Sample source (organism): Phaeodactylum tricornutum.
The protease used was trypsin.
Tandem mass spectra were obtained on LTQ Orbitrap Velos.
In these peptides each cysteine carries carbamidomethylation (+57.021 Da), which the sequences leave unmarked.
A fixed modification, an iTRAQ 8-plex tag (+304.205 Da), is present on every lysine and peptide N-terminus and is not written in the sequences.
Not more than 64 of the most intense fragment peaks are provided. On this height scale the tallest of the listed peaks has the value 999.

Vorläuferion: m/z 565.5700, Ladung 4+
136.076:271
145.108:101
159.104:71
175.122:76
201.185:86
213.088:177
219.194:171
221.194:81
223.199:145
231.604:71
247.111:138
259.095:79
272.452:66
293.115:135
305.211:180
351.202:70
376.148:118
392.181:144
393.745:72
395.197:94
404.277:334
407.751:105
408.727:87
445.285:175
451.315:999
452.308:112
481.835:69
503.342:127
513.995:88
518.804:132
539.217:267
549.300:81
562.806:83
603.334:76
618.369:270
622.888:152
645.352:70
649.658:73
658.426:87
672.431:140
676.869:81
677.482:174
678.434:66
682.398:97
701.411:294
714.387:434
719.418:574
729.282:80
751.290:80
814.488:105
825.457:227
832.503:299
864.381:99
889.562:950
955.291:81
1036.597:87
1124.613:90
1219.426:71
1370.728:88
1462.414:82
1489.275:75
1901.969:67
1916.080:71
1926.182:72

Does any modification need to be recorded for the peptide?
Yes, modified as follows: oxidation on M9.

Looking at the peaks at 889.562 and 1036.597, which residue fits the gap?
The step is 147.035; methionine (M) with oxidation has residue mass 147.035 and matches it.

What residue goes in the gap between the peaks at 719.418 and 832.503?
The gap equals 113.085 and corresponds to leucine or isoleucine (L/I), which has a residue mass of 113.084.

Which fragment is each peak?
451.32 y1, 677.48 y3, 889.56 y5, 445.29 y5^2+, 1036.60 y6, 518.80 y6^2+, 714.39 y9^2+, 404.28 b1, 503.34 b2, 618.37 b3, 719.42 b4, 832.50 b5, 1124.61 b7, 1370.73 b9, 701.41 b4-H2O, 814.49 b5-H2O, 247.11 internal VM(ox), 392.18 internal YEV, 539.22 internal YEVM(ox), 136.08 Imm-Y, 305.21 intact tag

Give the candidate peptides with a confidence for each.
VVDTIYEVM(ox)PDILK - 0.99

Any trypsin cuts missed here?
There are none.

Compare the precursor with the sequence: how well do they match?
Calculated m/z: 565.5746; error: -8.1 ppm.

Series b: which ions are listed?
b1, b2, b3, b4, b5, b7 and b9.